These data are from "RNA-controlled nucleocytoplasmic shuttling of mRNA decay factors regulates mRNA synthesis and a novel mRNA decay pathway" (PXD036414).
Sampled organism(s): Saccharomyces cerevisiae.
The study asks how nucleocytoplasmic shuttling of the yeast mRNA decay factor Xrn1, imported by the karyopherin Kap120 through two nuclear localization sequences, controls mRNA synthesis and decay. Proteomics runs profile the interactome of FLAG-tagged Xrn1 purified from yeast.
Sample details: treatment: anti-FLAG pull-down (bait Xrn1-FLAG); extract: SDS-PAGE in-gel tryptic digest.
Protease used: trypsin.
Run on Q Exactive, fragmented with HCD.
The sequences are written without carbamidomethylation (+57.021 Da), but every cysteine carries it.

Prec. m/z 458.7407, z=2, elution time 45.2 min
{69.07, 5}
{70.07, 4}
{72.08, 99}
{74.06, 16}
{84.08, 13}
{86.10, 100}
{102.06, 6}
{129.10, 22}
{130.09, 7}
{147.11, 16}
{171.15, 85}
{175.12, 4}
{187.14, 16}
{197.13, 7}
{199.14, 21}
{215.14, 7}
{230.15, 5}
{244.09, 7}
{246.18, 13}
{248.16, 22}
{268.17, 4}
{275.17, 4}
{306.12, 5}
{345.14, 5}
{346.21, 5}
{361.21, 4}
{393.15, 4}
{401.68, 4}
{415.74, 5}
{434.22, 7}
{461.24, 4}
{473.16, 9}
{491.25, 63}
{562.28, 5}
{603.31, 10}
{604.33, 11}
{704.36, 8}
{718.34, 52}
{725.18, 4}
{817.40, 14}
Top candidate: VVDNQDVK 99%
Modifications: none
Elemental formula: C38H65N11O15
Monoisotopic mass: 915.4662 Da
Mass error: +0.7 ppm
Intensity explained: 53%
Backbone bonds with an ion: 6 of 7
Measured neutral mass: 915.467 Da
Matched peaks: 72.08 immonium V, 84.08 immonium K-NH3, 129.10 y(1)-H2O+, 130.09 y(1)-NH3+, 147.11 y(1)+, 171.15 a(2)+, 199.14 b(2)+, 244.09 internal QD, 246.18 y(2)+, 361.21 y(3)+, 473.16 internal DNQD, 603.31 y(5)+, 718.34 y(6)+, 817.40 y(7)+